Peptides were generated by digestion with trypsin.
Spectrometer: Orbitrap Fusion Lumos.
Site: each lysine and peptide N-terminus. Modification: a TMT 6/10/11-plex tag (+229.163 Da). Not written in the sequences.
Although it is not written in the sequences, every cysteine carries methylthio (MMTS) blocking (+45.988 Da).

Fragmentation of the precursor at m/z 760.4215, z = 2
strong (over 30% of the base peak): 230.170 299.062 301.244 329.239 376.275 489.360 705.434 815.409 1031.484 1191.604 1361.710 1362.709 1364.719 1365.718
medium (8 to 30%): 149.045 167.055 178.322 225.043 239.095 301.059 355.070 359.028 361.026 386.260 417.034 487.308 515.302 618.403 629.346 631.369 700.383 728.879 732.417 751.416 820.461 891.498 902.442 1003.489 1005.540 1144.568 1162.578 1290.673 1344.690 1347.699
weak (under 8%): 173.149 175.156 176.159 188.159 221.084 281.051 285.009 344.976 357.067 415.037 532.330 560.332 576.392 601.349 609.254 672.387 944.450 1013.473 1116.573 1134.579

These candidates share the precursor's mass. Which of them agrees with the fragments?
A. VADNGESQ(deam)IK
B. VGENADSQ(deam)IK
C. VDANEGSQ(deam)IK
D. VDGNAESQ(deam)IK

Option B. Counting the matched b and y ions gives 14 for A, 18 for B, 14 for C and 10 for D.

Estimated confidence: almost certain, 99%
Peaks accounted for:
- y1, 376.275
- y2, 489.360
- y3, 618.403
- y4, 705.434
- y5, 820.461
- y6, 891.498
- y7, 1005.540
- y8, 1134.579
- y9, 1191.604
- b1, 329.239
- b2, 386.260
- b3, 515.302
- b4, 629.346
- b5, 700.383
- b6, 815.409
- b7, 902.442
- b8, 1031.484
- b9, 1144.568
- y8-18, 1116.573
- b8-18, 1013.473
- a1, 301.244
- a3, 487.308
- a4, 601.349
- a5, 672.387
- a8, 1003.489
- precursor-18^2, 751.416
- whole tag, 230.170